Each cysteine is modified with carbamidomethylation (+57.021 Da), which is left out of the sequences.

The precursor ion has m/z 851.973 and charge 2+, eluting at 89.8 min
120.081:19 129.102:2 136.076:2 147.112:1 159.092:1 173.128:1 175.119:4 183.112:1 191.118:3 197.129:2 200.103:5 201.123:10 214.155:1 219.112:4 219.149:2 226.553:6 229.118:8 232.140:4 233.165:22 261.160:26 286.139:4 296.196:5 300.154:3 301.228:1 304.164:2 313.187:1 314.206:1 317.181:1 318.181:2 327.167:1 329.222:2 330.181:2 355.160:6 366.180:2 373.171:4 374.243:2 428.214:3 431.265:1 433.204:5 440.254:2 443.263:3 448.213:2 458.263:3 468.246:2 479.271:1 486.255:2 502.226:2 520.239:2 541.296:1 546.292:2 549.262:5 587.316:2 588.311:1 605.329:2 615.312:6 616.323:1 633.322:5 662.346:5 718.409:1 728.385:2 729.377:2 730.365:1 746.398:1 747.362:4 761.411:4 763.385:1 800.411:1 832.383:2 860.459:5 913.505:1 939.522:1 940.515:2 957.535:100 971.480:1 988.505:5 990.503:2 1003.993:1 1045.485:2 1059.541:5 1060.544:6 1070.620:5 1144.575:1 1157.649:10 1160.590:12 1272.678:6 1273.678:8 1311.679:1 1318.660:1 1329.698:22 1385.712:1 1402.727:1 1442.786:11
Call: IFIGDSIPVVITSEGR (prob. 99%)
Theoretical neutral mass: 1701.9301 Da
Taxon: Fervidobacterium pennivorans
Neutral mass: 1701.931 Da
Order taken from the database: I1-F2, P8-V9, S13-E14
Fragment annotation: {"120.081": "Imm-F", "173.128": "internal SI-28", "175.119": "y1", "183.112": "internal SI-18", "197.129": "internal PV", "201.123": "internal SI", "232.140": "y2", "233.165": "a2", "261.160": "b2", "286.139": "internal IGD", "296.196": "internal PVV", "314.206": "internal VIT", "318.181": "internal FIG", "373.171": "internal IGDS", "374.243": "b3", "431.265": "b4", "448.213": "y4", "479.271": "y9^2", "546.292": "b5", "549.262": "y5", "605.329": "a6", "615.312": "b6-18", "633.322": "b6", "662.346": "y6", "761.411": "y7", "939.522": "y9-18", "940.515": "y9-17", "957.535": "y9", "1070.620": "y10", "1157.649": "y11", "1272.678": "y12", "1311.679": "y13-18", "1329.698": "y13", "1442.786": "y14"}
Probably mixed in: DIAQLTAQINSLEER/2 at m/z 850.94, with b2 229.118, b3 300.154, b4 428.214, y3 433.204, b5 541.296, y6 747.362, y8 988.505, y9 1059.541, y10 1160.590, y11 1273.678

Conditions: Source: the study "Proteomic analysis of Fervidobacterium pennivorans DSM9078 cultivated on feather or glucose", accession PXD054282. Species: Fervidobacterium pennivorans DSM 9078. Experimental condition: strain: DSM 9078; genome: CP003260. The proteins were cleaved with trypsin. The data come from Orbitrap Exploris 480.